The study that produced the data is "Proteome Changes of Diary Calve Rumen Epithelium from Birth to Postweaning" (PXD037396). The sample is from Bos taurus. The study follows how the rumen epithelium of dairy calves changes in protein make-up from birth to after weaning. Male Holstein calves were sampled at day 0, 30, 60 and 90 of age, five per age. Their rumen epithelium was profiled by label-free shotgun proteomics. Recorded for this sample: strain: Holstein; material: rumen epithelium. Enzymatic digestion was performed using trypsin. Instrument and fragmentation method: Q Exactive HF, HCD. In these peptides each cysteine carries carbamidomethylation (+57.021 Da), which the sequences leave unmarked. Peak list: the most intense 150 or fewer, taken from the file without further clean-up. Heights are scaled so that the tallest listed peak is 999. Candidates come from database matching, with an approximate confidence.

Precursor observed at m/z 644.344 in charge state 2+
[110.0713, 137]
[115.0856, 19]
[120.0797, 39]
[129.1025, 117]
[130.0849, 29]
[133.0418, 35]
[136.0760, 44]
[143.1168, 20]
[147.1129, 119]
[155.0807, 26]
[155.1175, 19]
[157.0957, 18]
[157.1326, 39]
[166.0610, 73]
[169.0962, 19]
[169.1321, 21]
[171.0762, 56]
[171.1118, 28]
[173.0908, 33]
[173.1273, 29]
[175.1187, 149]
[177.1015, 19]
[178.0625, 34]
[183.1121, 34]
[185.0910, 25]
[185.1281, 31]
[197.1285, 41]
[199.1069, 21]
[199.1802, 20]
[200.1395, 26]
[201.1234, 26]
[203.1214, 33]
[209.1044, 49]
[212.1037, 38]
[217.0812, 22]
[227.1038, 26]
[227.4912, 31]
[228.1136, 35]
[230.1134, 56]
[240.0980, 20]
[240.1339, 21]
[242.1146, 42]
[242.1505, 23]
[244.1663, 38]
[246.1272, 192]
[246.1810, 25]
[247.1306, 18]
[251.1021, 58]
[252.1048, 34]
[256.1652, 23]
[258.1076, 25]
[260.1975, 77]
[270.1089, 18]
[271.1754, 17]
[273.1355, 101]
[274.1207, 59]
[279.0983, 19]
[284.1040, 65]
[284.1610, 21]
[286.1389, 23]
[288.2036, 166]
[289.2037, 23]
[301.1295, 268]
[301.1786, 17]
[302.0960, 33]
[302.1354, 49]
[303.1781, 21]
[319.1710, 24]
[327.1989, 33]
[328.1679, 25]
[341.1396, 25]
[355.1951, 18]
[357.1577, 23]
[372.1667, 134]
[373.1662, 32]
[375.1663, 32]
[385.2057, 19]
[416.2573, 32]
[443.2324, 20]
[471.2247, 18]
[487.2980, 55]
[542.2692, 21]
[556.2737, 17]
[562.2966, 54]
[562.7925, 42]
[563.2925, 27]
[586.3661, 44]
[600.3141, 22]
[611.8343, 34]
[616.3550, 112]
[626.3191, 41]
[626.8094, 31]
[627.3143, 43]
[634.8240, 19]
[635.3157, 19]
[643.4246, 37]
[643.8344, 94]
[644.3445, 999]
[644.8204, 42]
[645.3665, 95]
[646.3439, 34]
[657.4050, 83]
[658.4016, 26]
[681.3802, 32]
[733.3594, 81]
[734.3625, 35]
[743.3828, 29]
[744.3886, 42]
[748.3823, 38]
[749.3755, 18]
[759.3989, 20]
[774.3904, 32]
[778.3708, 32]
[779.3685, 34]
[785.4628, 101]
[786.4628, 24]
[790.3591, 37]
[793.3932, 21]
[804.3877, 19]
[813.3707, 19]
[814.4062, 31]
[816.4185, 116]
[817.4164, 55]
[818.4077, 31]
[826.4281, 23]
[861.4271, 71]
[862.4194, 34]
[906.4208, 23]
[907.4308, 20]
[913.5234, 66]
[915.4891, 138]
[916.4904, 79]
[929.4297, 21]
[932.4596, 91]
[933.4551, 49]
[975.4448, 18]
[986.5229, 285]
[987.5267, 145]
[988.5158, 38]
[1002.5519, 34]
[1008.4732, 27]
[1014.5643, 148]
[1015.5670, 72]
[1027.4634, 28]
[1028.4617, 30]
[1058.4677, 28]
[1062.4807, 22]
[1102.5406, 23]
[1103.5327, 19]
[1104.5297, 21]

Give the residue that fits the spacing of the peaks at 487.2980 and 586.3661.
Observed difference: 99.0681. Matching residue: valine (V). Residue mass: 99.0684.

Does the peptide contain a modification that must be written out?
Nope.

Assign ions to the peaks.
y(1) 175.1187; y(2) 303.1781; y(3) 416.2573; y(4) 487.2980; y(5) 586.3661; y(6) 657.4050; y(7) 785.4628; y(8) 913.5234; y(9) 1014.5643; b(2) 274.1207; b(3) 375.1663; b(3)-18 357.1577; a(1) 133.0418; a(2) 246.1272; prec^2 644.3445; a(2) iso1 247.1306; y(7) iso1 786.4628; y(9) iso1 1015.5670

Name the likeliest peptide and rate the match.
CLTQQAVALQR
Probability: 0.99

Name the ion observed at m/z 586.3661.
The signal at m/z 586.3661 corresponds to y(5), namely the last 5 residues (VALQR), charge 1+.

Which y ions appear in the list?
y1, y2, y3, y4, y5, y6, y7, y8 and y9.